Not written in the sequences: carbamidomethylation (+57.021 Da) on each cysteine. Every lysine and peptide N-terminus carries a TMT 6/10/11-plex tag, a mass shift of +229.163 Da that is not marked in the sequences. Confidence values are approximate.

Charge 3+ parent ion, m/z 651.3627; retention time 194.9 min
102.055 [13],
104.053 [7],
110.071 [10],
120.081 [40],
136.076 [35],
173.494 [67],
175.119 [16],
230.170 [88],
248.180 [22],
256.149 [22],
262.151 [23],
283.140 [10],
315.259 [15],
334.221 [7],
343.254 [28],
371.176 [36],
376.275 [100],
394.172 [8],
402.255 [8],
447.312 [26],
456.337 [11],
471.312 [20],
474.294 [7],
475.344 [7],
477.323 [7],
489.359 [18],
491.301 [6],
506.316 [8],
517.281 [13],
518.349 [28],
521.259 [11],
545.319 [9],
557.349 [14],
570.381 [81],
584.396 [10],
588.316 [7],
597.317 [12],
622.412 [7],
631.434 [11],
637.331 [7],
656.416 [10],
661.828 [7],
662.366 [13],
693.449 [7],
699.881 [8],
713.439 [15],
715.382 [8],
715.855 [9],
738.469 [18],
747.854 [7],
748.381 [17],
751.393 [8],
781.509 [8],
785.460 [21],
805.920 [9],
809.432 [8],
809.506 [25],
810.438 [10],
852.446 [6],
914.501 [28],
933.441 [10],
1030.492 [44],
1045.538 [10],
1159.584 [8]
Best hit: ILNPAAIPE(-h2o)GQFIDSR
Chance of being right: 0.80
Next best: ILNPAAIPEGQFID(-h2o)SR (confidence 0.05)
Fragment annotation for the first candidate:
120.081,imm. F
175.119,y1
230.170,tag ion
262.151,y2
283.140,internal-NPA
315.259,a1
343.254,b1
394.172,internal-PE(-h2o)GQ
456.337,b2
570.381,b3
637.331,y5
738.469,b5
781.509,a6
809.506,b6
933.441,y8
1030.492,y9

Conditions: The sample originates from Sus scrofa domesticus. Sample details: strain: Large White; material: myocardial tissue. Protease used: trypsin. Run on Orbitrap Fusion, fragmented with HCD.